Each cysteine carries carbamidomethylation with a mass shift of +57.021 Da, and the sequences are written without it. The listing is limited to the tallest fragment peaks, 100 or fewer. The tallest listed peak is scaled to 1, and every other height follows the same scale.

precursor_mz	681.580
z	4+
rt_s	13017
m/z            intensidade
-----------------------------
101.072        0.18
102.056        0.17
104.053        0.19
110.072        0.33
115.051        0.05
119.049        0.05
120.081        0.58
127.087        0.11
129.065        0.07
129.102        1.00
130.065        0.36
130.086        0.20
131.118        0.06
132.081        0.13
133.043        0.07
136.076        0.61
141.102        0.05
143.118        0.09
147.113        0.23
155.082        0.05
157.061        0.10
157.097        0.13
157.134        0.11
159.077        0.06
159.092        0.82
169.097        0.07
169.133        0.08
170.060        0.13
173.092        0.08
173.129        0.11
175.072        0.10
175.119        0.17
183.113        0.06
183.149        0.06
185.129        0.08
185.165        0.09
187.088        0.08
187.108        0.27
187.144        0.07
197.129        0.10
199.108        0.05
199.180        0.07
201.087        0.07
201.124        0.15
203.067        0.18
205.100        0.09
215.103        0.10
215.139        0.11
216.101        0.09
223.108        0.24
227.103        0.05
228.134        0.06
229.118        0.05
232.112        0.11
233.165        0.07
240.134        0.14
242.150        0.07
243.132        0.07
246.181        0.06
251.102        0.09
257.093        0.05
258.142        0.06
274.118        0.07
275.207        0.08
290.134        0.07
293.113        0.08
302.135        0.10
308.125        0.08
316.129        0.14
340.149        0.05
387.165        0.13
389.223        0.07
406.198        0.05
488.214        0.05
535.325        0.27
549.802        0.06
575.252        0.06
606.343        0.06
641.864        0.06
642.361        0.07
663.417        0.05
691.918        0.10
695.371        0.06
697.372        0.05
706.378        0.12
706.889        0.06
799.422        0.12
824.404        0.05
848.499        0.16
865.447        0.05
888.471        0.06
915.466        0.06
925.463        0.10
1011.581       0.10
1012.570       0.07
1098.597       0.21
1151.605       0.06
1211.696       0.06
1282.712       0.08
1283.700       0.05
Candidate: SDVWSYGVTMWEALSYGQKPYKK, highly likely
Modifications: none | Explained intensity: 44% | Cleavages seen: 15 of 22 | Organism: Homo sapiens | Observed mass: 2722.291 Da | Order not fixed by the main ion series: S1-D2, Y6-V8, T9-M10, S15-Y16, G17-Q18, P20-Y21
Explained peaks:
101.072,imm Q
102.056,imm E
104.053,imm M
129.102,y1-18
130.086,y1-17
136.076,imm Y
147.113,y1
159.092,imm W
175.072,a2
203.067,b2
275.207,y2
302.135,b3
308.125,int SYG
387.165,int WEA
488.214,b4
535.325,y4
549.802,y9^2
575.252,b5
606.343,y10^2
641.864,y11^2
642.361,y11^2 M+1
663.417,y5
697.372,y12-18^2
706.378,y12^2
799.422,y13^2
848.499,y7
915.466,y15^2
1098.597,y9
1282.712,y11

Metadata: In terms of species, the sample is from Homo sapiens. The proteins were cleaved with trypsin. Precursor fragmentation: HCD.